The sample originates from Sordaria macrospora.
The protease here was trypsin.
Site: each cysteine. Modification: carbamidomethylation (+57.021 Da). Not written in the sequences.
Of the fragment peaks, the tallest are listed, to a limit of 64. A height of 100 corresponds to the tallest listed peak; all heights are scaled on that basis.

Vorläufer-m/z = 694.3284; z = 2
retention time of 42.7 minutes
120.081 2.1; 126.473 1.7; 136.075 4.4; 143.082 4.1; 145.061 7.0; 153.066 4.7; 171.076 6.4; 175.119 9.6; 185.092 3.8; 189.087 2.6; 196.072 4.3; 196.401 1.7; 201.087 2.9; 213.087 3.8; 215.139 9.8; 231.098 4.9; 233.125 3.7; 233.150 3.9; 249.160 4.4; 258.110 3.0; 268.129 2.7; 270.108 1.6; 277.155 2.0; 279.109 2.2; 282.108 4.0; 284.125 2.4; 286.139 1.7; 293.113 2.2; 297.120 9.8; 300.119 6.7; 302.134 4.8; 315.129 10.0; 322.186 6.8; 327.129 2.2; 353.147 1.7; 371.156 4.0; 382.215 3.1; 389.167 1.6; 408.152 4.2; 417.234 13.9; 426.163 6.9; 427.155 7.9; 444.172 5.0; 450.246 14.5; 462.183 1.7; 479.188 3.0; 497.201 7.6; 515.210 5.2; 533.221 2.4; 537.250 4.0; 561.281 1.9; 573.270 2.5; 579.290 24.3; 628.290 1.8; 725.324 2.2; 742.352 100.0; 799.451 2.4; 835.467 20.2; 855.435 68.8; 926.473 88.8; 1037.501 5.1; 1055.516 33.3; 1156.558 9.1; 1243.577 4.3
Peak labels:
* 175.119 = y1
* 322.186 = y2
* 450.246 = y3
* 579.290 = y4
* 742.352 = y5
* 855.435 = y6
* 926.473 = y7
* 1055.516 = y8
* 1156.558 = y9
* 145.061 = b2
* 462.183 = b5
* 533.221 = b6
* 561.281 = y4-H2O
* 725.324 = y5-NH3
* 1037.501 = y8-H2O
* 315.129 = b4-H2O
* 444.172 = b5-H2O
* 515.210 = b6-H2O
* 628.290 = b7-H2O
* 171.076 = int ST-H2O
* 189.087 = int ST
* 201.087 = int EA
* 213.087 = int TE-H2O
* 231.098 = int TE
* 249.160 = int IY-CO
* 258.110 = int EQ
* 277.155 = int IY
* 284.125 = int TEA-H2O
* 293.113 = int YE
* 302.134 = int TEA
* 389.167 = int STEA
* 120.081 = imm F
* 136.075 = imm Y
Putative peptide: GSSTEAIYEQFR, 0.99
Modifications: none; Theoretical neutral mass: 1386.6416 Da; Error: +0.5 ppm; Share of listed intensity explained: 74%; Bond coverage: 10 of 11; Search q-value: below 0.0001; Residues whose order the peaks leave open: G1-S2